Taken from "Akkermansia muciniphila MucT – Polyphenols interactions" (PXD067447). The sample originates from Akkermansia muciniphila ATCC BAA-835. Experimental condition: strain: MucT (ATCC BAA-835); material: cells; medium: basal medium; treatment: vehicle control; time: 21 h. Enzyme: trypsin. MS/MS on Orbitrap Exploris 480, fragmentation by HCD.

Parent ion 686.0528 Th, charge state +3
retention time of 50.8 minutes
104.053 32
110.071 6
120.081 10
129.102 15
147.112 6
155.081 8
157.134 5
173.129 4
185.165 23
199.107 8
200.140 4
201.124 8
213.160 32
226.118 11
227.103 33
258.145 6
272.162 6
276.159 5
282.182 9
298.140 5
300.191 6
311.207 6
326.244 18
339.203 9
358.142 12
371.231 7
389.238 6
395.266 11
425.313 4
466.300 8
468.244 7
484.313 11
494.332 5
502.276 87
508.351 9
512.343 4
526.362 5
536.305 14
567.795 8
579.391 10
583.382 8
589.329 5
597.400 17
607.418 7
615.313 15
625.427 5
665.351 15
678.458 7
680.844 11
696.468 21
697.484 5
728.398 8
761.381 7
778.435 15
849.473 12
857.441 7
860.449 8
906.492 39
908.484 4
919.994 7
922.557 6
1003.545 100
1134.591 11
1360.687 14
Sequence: VLLVSLAPEMPGAIEFIEK (confidence 99%)
PTMs: none; Precursor error: +1.9 ppm; Share of listed intensity explained: 83%; From protein: N-acetylglucosamine-6-phosphate deacetylase (Amuc_0948, B2UQP5); Organism: Akkermansia muciniphila; Order not shown by the fragments: V1-L2, P8-E9
Assignments: y1 (147.112), y2 (276.159), y3 (389.238), y4 (536.305), y5 (665.351), y6 (778.435), y7 (849.473), y8 (906.492), y9 (1003.545), y9²⁺ (502.276), y10 (1134.591), y10²⁺ (567.795), y12 (1360.687), y12²⁺ (680.844), b2 (213.160), b3 (326.244), b4 (425.313), b5 (512.343), b6 (625.427), b7 (696.468), b9 (922.557), y1-H2O (129.102), y2-H2O (258.145), y3-H2O (371.231), y16-NH3²⁺ (857.441), b5-H2O (494.332), b6-H2O (607.418), b7-H2O (678.458), a2 (185.165), int(PG) (155.081), int(SL-CO) (173.129), int(PE-CO) (199.107), int(SL) (201.124), int(PGA) (226.118), int(PE) (227.103), int(SLA) (272.162), int(LAP) (282.182), int(APE) (298.140), int(LVS) (300.191), int(PGAI) (339.203), int(PEM) (358.142), int(PGAIE) (468.244), int(PGAIEF) (615.313), M immonium (104.053), F immonium (120.081)